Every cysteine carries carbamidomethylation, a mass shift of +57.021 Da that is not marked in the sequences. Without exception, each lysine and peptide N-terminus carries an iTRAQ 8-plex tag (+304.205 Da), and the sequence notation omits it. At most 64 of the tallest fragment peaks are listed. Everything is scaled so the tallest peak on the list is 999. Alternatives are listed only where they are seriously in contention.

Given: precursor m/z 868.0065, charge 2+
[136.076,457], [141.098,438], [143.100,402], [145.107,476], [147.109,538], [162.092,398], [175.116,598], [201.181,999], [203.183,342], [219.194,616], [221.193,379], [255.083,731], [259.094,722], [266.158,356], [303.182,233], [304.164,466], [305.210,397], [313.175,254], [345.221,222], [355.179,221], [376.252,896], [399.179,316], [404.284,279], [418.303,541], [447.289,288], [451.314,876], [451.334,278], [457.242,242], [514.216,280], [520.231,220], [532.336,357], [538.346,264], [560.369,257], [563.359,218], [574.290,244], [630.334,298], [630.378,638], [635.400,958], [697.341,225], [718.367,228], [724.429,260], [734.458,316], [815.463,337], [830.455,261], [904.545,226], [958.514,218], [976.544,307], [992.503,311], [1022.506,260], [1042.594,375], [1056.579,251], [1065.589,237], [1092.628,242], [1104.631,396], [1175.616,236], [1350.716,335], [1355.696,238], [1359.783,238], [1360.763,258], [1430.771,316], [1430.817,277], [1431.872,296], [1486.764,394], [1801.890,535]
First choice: AALAEAGFLIGLER [0.90]
Modified residues: only the fixed ones
Formula: C72[13C]7H131N20[15N]O22
Theoretical neutral mass: 1733.9983 Da
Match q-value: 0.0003
Neutral mass: 1733.998 Da
Residues whose order the peaks leave open: E5-A6, G7-L12
What each peak is:
[136.076,457] none, [141.098,438] none, [143.100,402] none, [145.107,476] none, [147.109,538] none, [162.092,398] none, [175.116,598] y1, [201.181,999] none, [203.183,342] none, [219.194,616] none, [221.193,379] none, [255.083,731] none, [259.094,722] none, [266.158,356] none, [303.182,233] none, [304.164,466] y2, [305.210,397] none, [313.175,254] none, [345.221,222] none, [355.179,221] none, [376.252,896] b1, [399.179,316] none, [404.284,279] none, [418.303,541] none, [447.289,288] b2, [451.314,876] none, [451.334,278] none, [457.242,242] y4-NH3, [514.216,280] none, [520.231,220] none, [532.336,357] none, [538.346,264] none, [560.369,257] b3, [563.359,218] none, [574.290,244] none, [630.334,298] none, [630.378,638] none, [635.400,958] none, [697.341,225] none, [718.367,228] none, [724.429,260] none, [734.458,316] none, [815.463,337] none, [830.455,261] none, [904.545,226] y8, [958.514,218] none, [976.544,307] none, [992.503,311] none, [1022.506,260] none, [1042.594,375] none, [1056.579,251] none, [1065.589,237] none, [1092.628,242] none, [1104.631,396] y10, [1175.616,236] none, [1350.716,335] none, [1355.696,238] none, [1359.783,238] y13, [1360.763,258] none, [1430.771,316] none, [1430.817,277] none, [1431.872,296] b12, [1486.764,394] none, [1801.890,535] none

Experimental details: Organism(s): Arachis hypogaea. The sample: run type: fraction series; material: shell; extract: high-pH reversed-phase peptide fraction; itraq channels: mixed treatment conditions. For digestion, trypsin was used. Spectra from TripleTOF 5600.